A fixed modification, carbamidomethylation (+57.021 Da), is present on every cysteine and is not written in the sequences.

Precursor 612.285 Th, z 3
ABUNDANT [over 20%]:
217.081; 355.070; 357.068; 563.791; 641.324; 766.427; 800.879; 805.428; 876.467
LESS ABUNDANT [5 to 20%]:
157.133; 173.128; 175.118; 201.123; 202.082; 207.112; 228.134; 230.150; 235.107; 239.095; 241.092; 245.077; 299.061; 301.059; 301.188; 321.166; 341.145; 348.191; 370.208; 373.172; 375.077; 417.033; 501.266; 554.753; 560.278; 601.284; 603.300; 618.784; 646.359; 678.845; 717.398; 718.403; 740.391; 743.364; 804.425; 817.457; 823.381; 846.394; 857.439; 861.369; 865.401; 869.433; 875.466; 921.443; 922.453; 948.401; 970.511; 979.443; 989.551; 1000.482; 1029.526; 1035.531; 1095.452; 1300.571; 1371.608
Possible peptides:
  TKAPQDVEMKDLEDES (prob. 99%)
PTMs: none
Elemental formula: C75H123N19O32S
Theoretical neutral mass: 1833.8302 Da
Intensity explained: 22%
Protein match: Uncharacterized protein C11orf98 (C11orf98, E9PRG8)
Location: 108-123
Organism: Homo sapiens
Neutral mass: 1833.833 Da
Residues the ladder does not order: T1-K2, P4-D6, K10-L12
Assignments:
y2-H2O	217.08
b2	230.15
b3	301.19
b6(2+)	321.17
int(PQD)	341.15
b6	641.32
b12(2+)	678.85
b7	740.39
b13(2+)	743.36
b14(2+)	800.88
b15(2+)	865.40
b8	869.43
y8-H2O	948.40
b9	1000.48
y9	1095.45

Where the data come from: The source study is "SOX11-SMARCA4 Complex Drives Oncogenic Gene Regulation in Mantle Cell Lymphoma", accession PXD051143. The sample was obtained from Homo sapiens. Peptides were produced with trypsin as the protease. Instrument: Orbitrap Fusion Lumos; fragmentation: HCD.